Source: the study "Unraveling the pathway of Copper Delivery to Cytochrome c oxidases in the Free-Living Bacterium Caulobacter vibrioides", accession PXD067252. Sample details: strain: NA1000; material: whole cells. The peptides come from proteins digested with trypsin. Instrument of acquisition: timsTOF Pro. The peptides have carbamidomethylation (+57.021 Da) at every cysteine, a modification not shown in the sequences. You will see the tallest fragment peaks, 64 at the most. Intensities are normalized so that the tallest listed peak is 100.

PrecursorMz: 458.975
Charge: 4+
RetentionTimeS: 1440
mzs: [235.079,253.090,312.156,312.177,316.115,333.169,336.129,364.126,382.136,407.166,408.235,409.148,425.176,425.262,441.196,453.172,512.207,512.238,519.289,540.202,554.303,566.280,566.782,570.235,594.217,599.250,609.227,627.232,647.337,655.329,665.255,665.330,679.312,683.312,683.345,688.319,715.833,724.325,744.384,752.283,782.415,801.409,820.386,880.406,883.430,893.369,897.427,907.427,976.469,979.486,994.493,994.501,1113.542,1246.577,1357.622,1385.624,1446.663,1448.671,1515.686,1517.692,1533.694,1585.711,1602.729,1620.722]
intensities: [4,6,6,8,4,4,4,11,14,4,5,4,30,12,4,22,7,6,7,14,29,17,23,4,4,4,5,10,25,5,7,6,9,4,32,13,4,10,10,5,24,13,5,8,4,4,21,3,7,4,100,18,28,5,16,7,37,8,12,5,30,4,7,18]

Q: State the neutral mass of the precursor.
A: 1831.871 Da, where the mass equals 4 times (m/z − 1.00728).

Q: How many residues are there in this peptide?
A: The peptide has 16 residues.

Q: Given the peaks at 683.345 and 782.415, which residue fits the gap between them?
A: Delta = 99.070; match: valine (V) (residue mass 99.068).

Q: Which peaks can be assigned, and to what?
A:
- 994.49: y8
- 1446.66: y12
- 683.35: y5
- 1533.69: y13
- 554.30: y4
- 1113.54: y9-H2O
- 782.42: y6
- 566.78: y9++ isotope
- 453.17: internal AEDH
- 1620.72: y14
- 566.28: y9++
- 1357.62: y11-H2O
- 382.14: internal EDH
- 688.32: y11++
- 425.26: y3
- 1515.69: y13-H2O
- 364.13: internal EDH-H2O
- 679.31: y11-H2O++
- 312.18: y2
- 880.41: y7-NH3
- 665.33: y5-H2O
- 312.16: internal PDV
- 1246.58: y10
- 408.24: y3-NH3
- 316.12: internal AED
- 333.17: y5-H2O++
- 570.24: internal PDVEE
- 441.20: internal PDVE

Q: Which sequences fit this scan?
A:
* VLSSAEDHPDVEELHR (confident, 99%)

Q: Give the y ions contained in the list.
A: y2, y3, y4, y5, y6, y8, y9, y10, y11, y12, y13 and y14.

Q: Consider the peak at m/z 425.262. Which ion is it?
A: What appears at m/z 425.262 is y3, namely the last 3 residues (LHR), charge 1+.

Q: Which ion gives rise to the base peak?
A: The peak at m/z 994.493 is assigned to y8, which represents the last 8 residues (PDVEELHR), charge 1+.